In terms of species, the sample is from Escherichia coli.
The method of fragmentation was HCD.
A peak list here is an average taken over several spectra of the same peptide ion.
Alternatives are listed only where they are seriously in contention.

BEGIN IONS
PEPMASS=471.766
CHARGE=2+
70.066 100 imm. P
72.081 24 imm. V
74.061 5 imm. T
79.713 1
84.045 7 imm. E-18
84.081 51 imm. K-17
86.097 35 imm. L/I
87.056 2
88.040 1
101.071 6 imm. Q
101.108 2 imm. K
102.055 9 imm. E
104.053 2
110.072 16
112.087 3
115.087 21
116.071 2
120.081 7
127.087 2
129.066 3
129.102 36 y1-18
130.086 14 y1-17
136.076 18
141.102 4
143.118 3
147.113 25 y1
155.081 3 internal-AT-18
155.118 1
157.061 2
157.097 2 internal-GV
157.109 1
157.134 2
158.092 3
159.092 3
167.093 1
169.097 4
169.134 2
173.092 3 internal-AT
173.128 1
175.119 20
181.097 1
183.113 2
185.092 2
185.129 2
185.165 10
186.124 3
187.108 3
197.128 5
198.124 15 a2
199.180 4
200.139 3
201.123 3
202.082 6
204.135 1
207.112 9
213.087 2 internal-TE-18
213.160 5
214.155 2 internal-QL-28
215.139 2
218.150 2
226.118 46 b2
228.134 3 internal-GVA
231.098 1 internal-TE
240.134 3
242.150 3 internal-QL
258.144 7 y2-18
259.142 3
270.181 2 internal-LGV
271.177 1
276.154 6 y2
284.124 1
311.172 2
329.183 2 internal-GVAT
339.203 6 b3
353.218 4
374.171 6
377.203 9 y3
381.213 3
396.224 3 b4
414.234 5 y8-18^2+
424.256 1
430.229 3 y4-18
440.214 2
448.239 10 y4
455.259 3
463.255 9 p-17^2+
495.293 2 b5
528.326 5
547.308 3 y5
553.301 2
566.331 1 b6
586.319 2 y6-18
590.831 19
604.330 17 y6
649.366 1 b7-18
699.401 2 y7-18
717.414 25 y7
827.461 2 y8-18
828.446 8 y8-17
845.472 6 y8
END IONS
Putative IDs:
1) PQLGVATEK [99%]
Modified residues: none | Elemental formula: C41H71N11O14 | Calculated monoisotopic mass: 941.5182 Da | Share of listed intensity explained: 68% | Organism: Escherichia coli